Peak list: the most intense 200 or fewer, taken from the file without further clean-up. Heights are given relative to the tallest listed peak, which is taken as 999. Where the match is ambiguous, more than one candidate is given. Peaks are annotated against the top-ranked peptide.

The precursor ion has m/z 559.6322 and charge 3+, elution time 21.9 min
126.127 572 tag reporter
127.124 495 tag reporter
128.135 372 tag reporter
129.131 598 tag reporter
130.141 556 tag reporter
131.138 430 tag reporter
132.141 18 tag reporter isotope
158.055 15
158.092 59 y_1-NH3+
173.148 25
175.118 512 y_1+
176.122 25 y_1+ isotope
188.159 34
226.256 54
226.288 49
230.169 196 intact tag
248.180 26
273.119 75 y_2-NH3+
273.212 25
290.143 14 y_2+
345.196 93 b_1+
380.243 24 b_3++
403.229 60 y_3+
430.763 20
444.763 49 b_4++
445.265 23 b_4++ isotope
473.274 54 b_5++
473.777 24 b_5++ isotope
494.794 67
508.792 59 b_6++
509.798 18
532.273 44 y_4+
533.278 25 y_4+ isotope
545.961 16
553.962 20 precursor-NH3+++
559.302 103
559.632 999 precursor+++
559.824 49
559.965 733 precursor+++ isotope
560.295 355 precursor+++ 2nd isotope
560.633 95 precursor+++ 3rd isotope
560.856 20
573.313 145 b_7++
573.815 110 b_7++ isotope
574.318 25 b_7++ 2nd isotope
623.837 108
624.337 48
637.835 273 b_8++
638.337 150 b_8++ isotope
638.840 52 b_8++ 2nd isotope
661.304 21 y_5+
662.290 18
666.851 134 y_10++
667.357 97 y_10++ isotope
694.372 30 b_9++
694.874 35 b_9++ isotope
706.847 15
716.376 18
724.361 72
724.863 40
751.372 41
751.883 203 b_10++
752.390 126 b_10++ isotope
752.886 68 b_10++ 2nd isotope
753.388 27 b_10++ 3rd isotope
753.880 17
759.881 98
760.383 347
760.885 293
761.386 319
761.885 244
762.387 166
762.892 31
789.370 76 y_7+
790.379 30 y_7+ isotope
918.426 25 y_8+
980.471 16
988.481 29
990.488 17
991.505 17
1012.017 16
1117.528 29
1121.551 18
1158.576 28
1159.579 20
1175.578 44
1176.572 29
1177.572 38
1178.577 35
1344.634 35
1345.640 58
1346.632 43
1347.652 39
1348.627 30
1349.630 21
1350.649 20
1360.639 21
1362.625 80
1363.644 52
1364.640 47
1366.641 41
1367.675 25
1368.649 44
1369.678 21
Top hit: (tmt)-DGK(tmt)EGAEEIDR
How sure: 0.99
Alternative assignments: none
Error: -2.1 ppm | Matched intensity: 71% | From protein: Pre-mRNA-splicing factor 38B (PRPF38B, Q5VTL8) | Location: 243-253 | Protein's organism: Homo sapiens | Measured neutral mass: 1675.875 Da | Residues whose order the peaks leave open: G2-K3

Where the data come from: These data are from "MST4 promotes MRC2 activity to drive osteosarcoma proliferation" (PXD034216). Sample species: Homo sapiens. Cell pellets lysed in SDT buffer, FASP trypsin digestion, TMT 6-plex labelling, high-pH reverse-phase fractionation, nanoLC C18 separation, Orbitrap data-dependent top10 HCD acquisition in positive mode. Experimental condition: strain: SaOS-2; material: osteosarcoma cells; tmt mix: MST4 overexpression and empty vector control, three replicates each. The proteins were cleaved with trypsin. Peptides were fragmented with HCD and the spectra were recorded on Orbitrap Fusion.